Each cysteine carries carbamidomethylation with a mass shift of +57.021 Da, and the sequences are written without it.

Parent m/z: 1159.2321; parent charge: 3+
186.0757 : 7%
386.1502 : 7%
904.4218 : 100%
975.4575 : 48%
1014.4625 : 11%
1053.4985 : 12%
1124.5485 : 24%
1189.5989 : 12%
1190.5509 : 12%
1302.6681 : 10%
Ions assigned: 386.15 internal-PCQ | 904.42 y8 | 975.46 y9 | 1053.50 b11 | 1124.55 b12 | 1189.60 y11 | 1302.67 y12
ID: HTGAGILSMANAGPNTNGSQFFITLAPCQSLDGK (low)
Observed mass: 3474.674 Da

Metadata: Cleaved with trypsin. For these measurements the instrument was Q Exactive.